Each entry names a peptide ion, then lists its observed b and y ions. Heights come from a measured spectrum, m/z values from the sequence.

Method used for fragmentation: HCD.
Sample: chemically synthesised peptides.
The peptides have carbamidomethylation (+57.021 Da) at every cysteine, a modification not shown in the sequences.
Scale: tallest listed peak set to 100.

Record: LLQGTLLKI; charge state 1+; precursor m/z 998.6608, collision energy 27
- 227.1754 [15] = b2
- 260.1969 [20] = y2
- 373.2809 [21] = y3
- 486.3650 [14] = y4
- 513.3031 [59] = b5
- 626.3872 [100] = b6
- 644.4341 [41] = y6
- 739.4713 [93] = b7
- 772.4927 [20] = y7
- 867.5662 [31] = b8
- 885.5768 [26] = y8

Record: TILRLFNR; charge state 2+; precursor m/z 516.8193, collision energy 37
- 175.1190 [100] = y1
- 215.1390 [71] = b2
- 289.1619 [12] = y2
- 328.2231 [5] = b3
- 353.2114 [9] = y5 2+
- 409.7534 [19] = y6 2+
- 436.2303 [26] = y3
- 466.2954 [12] = y7 2+
- 484.3242 [22] = b4
- 549.3143 [76] = y4
- 597.4083 [9] = b5
- 705.4155 [2] = y5
- 744.4767 [17] = b6
- 818.4995 [3] = y6
- 858.5196 [41] = b7

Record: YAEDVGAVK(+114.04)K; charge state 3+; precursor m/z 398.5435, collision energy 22
- 147.1128 [18] = y1
- 235.1077 [54] = b2
- 244.6632 [13] = y3 2+
- 280.1818 [36] = y4 2+
- 308.6925 [30] = y5 2+
- 358.2267 [9] = y6 2+
- 364.1503 [10] = b3
- 389.2507 [64] = y2
- 479.1772 [79] = b4
- 480.2614 [12] = y8 2+
- 488.3191 [74] = y3
- 515.7800 [23] = y9 2+
- 559.3562 [67] = y4
- 578.2457 [14] = b5
- 616.3777 [100] = y5
- 635.2672 [37] = b6
- 706.3043 [19] = b7
- 715.4461 [16] = y6
- 830.4730 [15] = y7

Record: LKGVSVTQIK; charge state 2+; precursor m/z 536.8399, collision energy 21
- 147.1128 [4] = y1
- 242.1863 [44] = b2
- 260.1969 [2] = y2
- 299.2078 [2] = b3
- 388.2554 [1] = y3
- 398.2762 [10] = b4
- 480.2979 [30] = y9 2+
- 485.3082 [2] = b5
- 489.3031 [5] = y4
- 584.3766 [3] = b6
- 588.3715 [4] = y5
- 675.4036 [27] = y6
- 774.4720 [5] = y7
- 813.4828 [3] = b8
- 831.4935 [100] = y8
- 926.5670 [5] = b9

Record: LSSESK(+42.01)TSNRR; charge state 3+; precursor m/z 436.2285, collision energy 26
- 201.1234 [6] = b2
- 445.7438 [9] = y7 2+
- 510.2651 [6] = y8 2+
- 553.7811 [74] = y9 2+
- 597.2971 [100] = y10 2+

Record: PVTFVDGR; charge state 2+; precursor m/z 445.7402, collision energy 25
- 197.1284 [30] = b2
- 232.1404 [18] = y2
- 298.1761 [8] = b3
- 347.1674 [4] = y3
- 445.2445 [2] = b4
- 446.2358 [21] = y4
- 593.3042 [17] = y5
- 659.3399 [3] = b6
- 694.3519 [100] = y6
- 793.4203 [17] = y7

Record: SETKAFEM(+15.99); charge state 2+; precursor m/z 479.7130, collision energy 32
- 166.0532 [100] = y1
- 217.0819 [65] = b2
- 295.0958 [17] = y2
- 318.1296 [6] = b3
- 442.1642 [14] = y3
- 446.2245 [3] = b4
- 513.2014 [13] = y4
- 517.2617 [10] = b5
- 641.2963 [23] = y5
- 664.3301 [6] = b6
- 742.3440 [81] = y6
- 793.3727 [6] = b7
- 871.3866 [4] = y7

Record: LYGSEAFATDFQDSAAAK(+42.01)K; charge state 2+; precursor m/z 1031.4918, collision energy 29
- 147.1128 [13] = y1
- 277.1547 [22] = b2
- 317.2183 [33] = y2
- 334.1761 [14] = b3
- 388.2554 [37] = y3
- 459.2926 [26] = y4
- 530.3297 [18] = y5
- 550.2507 [5] = b5
- 617.3617 [32] = y6
- 621.2878 [12] = b6
- 732.3887 [27] = y7
- 768.3563 [9] = b7
- 821.3914 [6] = y15 2+
- 839.3934 [5] = b8
- 860.4472 [20] = y8
- 1007.5156 [42] = y9
- 1055.4680 [4] = b10
- 1122.5426 [45] = y10
- 1223.5902 [92] = y11
- 1294.6273 [100] = y12
- 1441.6958 [51] = y13
- 1512.7329 [39] = y14
- 1641.7755 [5] = y15
- 1785.8290 [11] = y17

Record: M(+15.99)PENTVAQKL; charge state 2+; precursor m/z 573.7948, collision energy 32
- 132.1019 [7] = y1
- 245.0954 [29] = b2
- 260.1969 [100] = y2
- 374.1380 [22] = b3
- 388.2554 [17] = y3
- 459.2926 [57] = y4
- 488.1810 [10] = b4
- 500.2771 [36] = y9 2+
- 508.2475 [6] = b9 2+
- 558.3610 [24] = y5
- 589.2286 [22] = b5
- 659.4086 [15] = y6
- 688.2971 [22] = b6
- 759.3342 [21] = b7
- 773.4516 [27] = y7
- 887.3928 [12] = b8
- 902.4942 [21] = y8
- 999.5469 [24] = y9

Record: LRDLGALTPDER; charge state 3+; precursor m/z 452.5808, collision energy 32
- 175.1190 [15] = y1
- 258.6243 [44] = y4 2+
- 270.1924 [2] = b2
- 304.1616 [100] = y2
- 309.1481 [5] = y5 2+
- 385.2194 [6] = b3
- 419.1885 [21] = y3
- 420.7505 [11] = b8 2+
- 498.3035 [3] = b4
- 516.2413 [86] = y4
- 555.3250 [22] = b5
- 617.2889 [25] = y5
- 626.3621 [87] = b6
- 730.3730 [4] = y6
- 739.4461 [43] = b7
- 840.4938 [5] = b8